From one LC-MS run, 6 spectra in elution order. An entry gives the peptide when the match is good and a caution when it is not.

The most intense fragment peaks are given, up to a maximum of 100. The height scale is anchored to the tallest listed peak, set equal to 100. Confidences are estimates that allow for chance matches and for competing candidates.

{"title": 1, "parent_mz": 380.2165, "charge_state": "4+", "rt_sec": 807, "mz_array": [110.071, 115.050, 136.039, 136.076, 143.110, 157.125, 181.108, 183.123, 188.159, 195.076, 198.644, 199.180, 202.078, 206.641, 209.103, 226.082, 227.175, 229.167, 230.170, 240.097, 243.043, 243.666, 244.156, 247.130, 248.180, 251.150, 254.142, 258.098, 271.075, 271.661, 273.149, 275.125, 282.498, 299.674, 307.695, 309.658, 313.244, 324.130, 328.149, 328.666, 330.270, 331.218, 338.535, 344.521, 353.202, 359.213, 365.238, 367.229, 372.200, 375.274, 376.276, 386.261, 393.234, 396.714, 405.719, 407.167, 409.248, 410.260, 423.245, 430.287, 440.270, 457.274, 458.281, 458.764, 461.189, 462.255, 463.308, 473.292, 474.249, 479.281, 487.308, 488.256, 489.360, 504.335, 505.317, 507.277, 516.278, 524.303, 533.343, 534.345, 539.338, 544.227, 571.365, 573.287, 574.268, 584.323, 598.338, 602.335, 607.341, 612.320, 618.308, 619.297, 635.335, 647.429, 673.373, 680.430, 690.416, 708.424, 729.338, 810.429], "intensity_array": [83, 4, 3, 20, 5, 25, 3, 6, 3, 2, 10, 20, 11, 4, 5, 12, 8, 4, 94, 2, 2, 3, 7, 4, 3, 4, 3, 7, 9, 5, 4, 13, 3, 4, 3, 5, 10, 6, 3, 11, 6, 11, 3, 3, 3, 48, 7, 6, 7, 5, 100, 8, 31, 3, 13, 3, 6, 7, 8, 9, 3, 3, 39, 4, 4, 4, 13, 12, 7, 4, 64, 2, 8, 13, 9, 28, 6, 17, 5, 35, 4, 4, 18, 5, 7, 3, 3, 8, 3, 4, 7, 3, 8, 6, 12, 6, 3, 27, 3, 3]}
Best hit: [TMT6plex]-EVLHHADE[Dehydrated]K[TMT6plex]
P(correct): 0.45
Next best: [TMT6plex]-EVLHHAD[Dehydrated]EK[TMT6plex] (0.40)
These differ only in where the modification sits.
Assigned peaks, taking the likeliest candidate: y1 = 376.276; intact tag = 230.170; imm. H = 110.071; y2 = 487.308; b1 = 359.213; b2 = 458.281; b7-H2O(2+) = 507.277; b4 = 708.424; b3 = 571.365; int. HH = 275.125; y5(2+) = 405.719; y4 = 673.373; a1 = 331.218; a2 = 430.287; y3 = 602.335; b5(2+) = 423.245; y6(2+) = 474.249; y2(2+) = 244.156; b7(2+) = 516.278; a4 = 680.430; int. HAD = 324.130; int. HA = 209.103; int. LH = 251.150; int. HH-CO = 247.130; int. HHAD = 461.189; b6(2+) = 458.764; b7(3+) = 344.521; y5 = 810.429; int. HA-CO = 181.108; b2-H2O = 440.270; b5(3+) = 282.498; y5-H2O(2+) = 396.714; b4-H2O = 690.416; y3-H2O = 584.323

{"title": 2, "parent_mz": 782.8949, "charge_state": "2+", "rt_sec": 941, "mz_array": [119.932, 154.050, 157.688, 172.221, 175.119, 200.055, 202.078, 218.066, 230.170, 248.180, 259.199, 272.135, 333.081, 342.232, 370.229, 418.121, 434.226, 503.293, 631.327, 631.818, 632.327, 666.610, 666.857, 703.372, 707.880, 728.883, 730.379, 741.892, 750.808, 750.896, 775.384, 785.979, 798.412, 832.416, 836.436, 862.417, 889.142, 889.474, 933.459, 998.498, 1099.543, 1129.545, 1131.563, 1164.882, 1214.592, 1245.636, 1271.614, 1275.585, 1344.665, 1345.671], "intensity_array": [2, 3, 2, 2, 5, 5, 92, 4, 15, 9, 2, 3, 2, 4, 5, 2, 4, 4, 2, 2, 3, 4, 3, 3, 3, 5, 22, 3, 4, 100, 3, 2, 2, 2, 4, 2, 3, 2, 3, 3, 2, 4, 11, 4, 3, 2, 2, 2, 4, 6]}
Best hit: [TMT6plex]-GM[Oxidation]PTTEAETINR
P(correct): 0.90
Next best: nothing close
Assigned peaks: prec-CH4SO(2+) = 750.896; intact tag = 230.170; y10 = 1131.563; b2-CH4SO = 370.229; y1 = 175.119; y4 = 503.293; b2 = 434.226; b8-CH4SO = 998.498; b7 = 933.459; b4 = 632.327; y6 = 703.372; y2-NH3 = 272.135; b9-CH4SO = 1099.543; y7 = 832.416; a1 = 259.199; b6 = 862.417

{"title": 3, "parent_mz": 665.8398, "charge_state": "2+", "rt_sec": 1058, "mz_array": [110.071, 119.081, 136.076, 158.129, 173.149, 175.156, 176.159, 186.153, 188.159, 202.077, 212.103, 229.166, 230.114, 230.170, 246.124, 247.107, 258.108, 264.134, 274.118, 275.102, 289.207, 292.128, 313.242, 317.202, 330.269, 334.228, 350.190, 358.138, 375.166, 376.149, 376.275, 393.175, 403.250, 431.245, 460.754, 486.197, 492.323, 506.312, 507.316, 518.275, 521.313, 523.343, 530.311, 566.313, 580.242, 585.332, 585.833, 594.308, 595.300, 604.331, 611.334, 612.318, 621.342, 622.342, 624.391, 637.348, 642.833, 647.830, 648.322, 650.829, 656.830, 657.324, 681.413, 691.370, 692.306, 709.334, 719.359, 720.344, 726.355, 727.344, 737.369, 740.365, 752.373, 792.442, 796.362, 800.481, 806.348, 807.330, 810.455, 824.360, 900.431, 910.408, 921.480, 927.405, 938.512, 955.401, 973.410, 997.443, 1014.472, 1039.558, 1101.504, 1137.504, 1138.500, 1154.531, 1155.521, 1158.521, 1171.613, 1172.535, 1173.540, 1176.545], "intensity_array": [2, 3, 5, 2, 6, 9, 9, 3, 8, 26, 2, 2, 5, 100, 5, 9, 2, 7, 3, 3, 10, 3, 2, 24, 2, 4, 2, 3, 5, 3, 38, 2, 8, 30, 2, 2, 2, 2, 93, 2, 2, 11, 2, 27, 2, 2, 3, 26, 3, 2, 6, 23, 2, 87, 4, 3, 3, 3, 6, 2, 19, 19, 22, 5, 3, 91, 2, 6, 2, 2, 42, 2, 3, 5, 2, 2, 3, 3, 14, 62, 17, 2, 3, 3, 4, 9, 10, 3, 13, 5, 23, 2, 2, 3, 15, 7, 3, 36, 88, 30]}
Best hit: [TMT6plex]-SNYN[Deamidated]DMK[TMT6plex]
P(correct): 0.99
Next best: nothing close
Assigned peaks: intact tag = 230.170; y2 = 507.316; b4 = 709.334; y3 = 622.342; b5 = 824.360; y4 = 737.369; y1 = 376.275; b2 = 431.245; a3 = 566.313; b3 = 594.308; b1 = 317.202; prec-NH3(2+) = 657.324; prec-H2O(2+) = 656.830; y5 = 900.431; y6 = 1014.472; a1 = 289.207; b6 = 955.401; a2 = 403.250; y4-NH3 = 720.344; imm. Y = 136.076; y6-NH3 = 997.443; b4-NH3 = 692.306; b5-NH3 = 807.330; b5-H2O = 806.348; a6 = 927.405; y3-H2O = 604.331; y4-H2O = 719.359; a5 = 796.362

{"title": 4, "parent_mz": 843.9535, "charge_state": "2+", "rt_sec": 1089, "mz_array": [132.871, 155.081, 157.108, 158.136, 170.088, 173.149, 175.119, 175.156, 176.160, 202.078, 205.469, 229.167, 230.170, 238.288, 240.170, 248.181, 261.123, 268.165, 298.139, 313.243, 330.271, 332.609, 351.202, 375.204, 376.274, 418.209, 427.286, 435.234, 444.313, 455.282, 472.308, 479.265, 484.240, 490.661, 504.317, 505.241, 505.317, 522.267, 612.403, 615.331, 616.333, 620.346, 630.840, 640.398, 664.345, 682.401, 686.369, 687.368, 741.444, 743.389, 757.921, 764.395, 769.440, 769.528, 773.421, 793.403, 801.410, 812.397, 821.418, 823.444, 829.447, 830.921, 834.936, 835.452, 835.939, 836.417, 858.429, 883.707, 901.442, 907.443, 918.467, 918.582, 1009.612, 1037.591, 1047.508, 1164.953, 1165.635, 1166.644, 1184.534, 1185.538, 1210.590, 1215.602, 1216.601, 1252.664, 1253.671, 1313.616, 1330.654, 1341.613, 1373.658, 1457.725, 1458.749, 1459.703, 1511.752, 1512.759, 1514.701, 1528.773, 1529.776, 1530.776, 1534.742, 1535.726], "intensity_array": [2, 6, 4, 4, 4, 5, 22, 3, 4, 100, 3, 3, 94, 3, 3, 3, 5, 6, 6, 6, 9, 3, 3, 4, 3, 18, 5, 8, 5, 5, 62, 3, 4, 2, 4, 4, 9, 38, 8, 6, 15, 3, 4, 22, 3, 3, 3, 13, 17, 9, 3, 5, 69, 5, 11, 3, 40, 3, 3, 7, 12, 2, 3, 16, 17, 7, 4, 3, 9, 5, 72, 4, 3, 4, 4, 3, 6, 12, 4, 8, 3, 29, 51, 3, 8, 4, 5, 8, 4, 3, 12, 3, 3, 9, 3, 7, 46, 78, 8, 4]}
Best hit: K[TMT6plex]NPAEPGIESPYR
P(correct): 0.95
Next best: nothing close
Assigned peaks: intact tag = 230.170; y8 = 918.467; b5 = 769.440; b2 = 472.308; y4 = 522.267; y11 = 1215.602; y1 = 175.119; b4 = 640.398; y3-NH3 = 418.209; a5 = 741.444; a1 = 330.271; y8-NH3 = 901.442; y3 = 435.234; a4 = 612.403; b9 = 1165.635; int. PGI = 268.165; int. PAE = 298.139; b2-NH3 = 455.282; a2 = 444.313; y6 = 764.395; int. PGIES = 484.240; y4-NH3 = 505.241; y1-H2O = 157.108; y9 = 1047.508; b10 = 1252.664; y7 = 821.418

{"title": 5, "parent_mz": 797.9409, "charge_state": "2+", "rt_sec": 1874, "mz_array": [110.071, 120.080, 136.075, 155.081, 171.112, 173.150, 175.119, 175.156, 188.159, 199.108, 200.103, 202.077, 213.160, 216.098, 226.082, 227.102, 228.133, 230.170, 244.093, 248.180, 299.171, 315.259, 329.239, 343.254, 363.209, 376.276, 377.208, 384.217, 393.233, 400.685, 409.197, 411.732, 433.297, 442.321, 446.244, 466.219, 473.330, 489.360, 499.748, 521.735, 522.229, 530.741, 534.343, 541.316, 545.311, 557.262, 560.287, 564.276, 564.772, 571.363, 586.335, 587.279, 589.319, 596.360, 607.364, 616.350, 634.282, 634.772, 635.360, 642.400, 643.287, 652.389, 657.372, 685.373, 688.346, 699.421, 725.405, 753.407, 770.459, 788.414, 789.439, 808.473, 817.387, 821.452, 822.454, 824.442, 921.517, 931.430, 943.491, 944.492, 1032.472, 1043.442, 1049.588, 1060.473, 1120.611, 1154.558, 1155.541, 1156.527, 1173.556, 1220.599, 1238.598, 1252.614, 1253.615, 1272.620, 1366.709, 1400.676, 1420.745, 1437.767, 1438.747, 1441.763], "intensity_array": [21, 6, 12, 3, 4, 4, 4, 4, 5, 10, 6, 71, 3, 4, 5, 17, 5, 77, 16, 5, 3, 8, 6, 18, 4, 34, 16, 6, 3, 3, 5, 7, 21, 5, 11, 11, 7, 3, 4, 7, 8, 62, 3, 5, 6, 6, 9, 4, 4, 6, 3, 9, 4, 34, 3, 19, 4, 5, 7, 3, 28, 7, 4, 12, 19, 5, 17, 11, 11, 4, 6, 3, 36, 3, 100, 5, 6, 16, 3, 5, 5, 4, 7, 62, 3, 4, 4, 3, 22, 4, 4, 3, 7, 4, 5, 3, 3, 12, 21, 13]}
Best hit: [TMT6plex]-LVEAEGDFEK[TMT6plex]
P(correct): 0.65
Next best: anything else (0.35)
Assigned peaks: intact tag = 230.170; y1 = 376.276; b1 = 343.254; a1 = 315.259; y3 = 652.389; y3-NH3 = 635.360; imm. F = 120.080; b3 = 571.363; b2 = 442.321; y5 = 824.442; b4 = 642.400; y9 = 1252.614; b7 = 943.491

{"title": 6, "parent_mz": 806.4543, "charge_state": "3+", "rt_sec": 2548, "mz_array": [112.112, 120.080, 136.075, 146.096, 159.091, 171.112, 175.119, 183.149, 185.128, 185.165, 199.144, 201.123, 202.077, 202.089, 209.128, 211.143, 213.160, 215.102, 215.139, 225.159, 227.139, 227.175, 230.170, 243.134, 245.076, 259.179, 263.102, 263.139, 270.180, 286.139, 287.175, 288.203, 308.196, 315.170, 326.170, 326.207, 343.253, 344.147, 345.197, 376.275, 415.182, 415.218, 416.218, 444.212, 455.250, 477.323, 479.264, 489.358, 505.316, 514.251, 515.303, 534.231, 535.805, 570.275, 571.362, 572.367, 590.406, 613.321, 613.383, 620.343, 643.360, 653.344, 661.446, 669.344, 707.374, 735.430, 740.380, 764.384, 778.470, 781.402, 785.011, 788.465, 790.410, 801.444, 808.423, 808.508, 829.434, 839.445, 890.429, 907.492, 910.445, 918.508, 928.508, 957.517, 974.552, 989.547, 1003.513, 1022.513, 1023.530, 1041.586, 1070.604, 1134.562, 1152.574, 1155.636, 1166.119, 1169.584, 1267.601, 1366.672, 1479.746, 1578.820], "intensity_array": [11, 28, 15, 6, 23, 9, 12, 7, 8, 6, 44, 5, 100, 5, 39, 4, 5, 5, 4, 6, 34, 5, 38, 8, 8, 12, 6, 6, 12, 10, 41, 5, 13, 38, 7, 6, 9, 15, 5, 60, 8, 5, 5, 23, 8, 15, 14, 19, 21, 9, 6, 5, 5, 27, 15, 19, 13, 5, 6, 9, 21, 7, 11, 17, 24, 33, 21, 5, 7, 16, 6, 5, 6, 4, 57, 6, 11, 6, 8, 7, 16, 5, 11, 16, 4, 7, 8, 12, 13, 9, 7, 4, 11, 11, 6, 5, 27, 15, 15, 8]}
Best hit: [TMT6plex]-N[Deamidated]GIQWVINPLDEFALTK[TMT6plex]
P(correct): 0.99
Next best: nothing close
Assigned peaks: y1 = 376.275; intact tag = 230.170; imm. F = 120.080; imm. W = 159.091; b4 = 643.360; y2 = 477.323; y3 = 590.406; b5 = 829.434; y4 = 661.446; b8 = 1155.636; b6 = 928.508; b7 = 1041.586; y5 = 808.508; b3 = 515.303; b1 = 345.197; a5 = 801.444

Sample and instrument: The sample derives from Chryseobacterium sp. P567. Recorded for this sample: strain: WX1; material: cells; time: 24 h; medium: doxycycline degradation medium. Protein digestion was performed with trypsin. The mass spectrometer used was Orbitrap Exploris 480, with HCD as the fragmentation method.